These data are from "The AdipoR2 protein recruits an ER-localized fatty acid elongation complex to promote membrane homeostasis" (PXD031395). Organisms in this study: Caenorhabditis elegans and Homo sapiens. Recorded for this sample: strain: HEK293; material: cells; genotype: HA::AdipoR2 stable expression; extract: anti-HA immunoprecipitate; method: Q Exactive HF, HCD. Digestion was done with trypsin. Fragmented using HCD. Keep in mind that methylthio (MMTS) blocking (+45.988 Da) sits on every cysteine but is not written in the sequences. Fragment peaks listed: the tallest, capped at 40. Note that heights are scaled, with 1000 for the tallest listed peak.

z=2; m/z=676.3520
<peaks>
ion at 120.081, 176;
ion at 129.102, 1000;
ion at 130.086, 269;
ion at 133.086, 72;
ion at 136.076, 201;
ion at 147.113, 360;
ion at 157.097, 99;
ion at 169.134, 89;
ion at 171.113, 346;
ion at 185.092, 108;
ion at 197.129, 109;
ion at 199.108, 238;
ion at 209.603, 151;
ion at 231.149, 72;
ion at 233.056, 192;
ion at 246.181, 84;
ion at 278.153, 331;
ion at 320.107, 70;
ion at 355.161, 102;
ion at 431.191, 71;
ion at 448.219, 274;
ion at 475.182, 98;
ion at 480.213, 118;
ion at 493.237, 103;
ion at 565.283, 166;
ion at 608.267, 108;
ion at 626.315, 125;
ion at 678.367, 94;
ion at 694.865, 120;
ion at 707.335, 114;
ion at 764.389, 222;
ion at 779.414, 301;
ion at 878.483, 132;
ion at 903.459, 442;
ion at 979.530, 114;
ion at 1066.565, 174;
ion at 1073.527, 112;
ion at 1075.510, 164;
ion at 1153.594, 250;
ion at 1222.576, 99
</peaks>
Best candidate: TPSSTVTLGCLVK
How sure: near certain, 99%
PTMs: only the fixed ones | Elemental formula: C57H102N14O19S2 | Calculated monoisotopic mass: 1350.6887 Da | Mass error: +0.5 ppm | Intensity explained: 50% | Precursor neutral mass: 1350.689 Da | Cleavage: one end was not made by the enzyme | Order not fixed by the main ion series: T1-P2, G9-L11
Fragment ions: 129.102 y1-H2O, 130.086 y1-NH3, 147.113 y1, 171.113 a2, 199.108 b2, 246.181 y2, 320.107 internal LGC, 355.161 b4-H2O, 565.283 y5, 678.367 y6, 779.414 y7, 878.483 y8, 979.530 y9, 1066.565 y10, 1153.594 y11